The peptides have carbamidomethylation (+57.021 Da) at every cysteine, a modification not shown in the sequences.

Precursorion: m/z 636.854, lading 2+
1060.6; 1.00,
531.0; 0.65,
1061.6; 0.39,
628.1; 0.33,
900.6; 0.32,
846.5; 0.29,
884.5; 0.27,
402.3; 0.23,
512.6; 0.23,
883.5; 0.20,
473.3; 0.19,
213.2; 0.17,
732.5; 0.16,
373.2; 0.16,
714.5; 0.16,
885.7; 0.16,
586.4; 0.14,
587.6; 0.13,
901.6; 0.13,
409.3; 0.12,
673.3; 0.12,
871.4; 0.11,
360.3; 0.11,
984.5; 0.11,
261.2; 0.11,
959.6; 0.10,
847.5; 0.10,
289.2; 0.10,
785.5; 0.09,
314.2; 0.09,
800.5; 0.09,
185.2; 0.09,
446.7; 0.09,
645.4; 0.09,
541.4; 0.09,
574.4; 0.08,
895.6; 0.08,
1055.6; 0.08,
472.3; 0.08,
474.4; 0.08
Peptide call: VLCDAQLALAAK
Conf.: almost certain, 99%
Calculated monoisotopic mass: 1271.6908 Da | Protein: Polyribonucleotide nucleotidyltransferase (pnp, U1F923) | Position in protein: 239-250 | Measured neutral mass: 1271.693 Da | Residues the ladder does not order: V1-L2, A11-K12
Matched peaks:
1060.6; 1.00 "y10",
531.0; 0.65 "y10^2+",
1061.6; 0.39 "y10 13C",
628.1; 0.33 "precursor-18^2+",
900.6; 0.32 "y9",
846.5; 0.29 "?",
884.5; 0.27 "?",
402.3; 0.23 "y4",
512.6; 0.23 "?",
883.5; 0.20 "y9-17",
473.3; 0.19 "y5",
213.2; 0.17 "b2",
732.5; 0.16 "?",
373.2; 0.16 "b3",
714.5; 0.16 "y7",
885.7; 0.16 "?",
586.4; 0.14 "y6",
587.6; 0.13 "?",
901.6; 0.13 "y9 13C",
409.3; 0.12 "?",
673.3; 0.12 "?",
871.4; 0.11 "b8",
360.3; 0.11 "?",
984.5; 0.11 "b9",
261.2; 0.11 "?",
959.6; 0.10 "?",
847.5; 0.10 "?",
289.2; 0.10 "y3",
785.5; 0.09 "y8",
314.2; 0.09 "?",
800.5; 0.09 "b7",
185.2; 0.09 "a2",
446.7; 0.09 "?",
645.4; 0.09 "?",
541.4; 0.09 "b5-18",
574.4; 0.08 "?",
895.6; 0.08 "?",
1055.6; 0.08 "b10",
472.3; 0.08 "?",
474.4; 0.08 "y5 13C"

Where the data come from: Organism of origin: Cutibacterium granulosum DSM 20700. Protein cleavage by trypsin. Instrument = Orbitrap Fusion Lumos; fragmentation = CID. Fragments were measured at unit resolution, so match them within 0.5 m/z.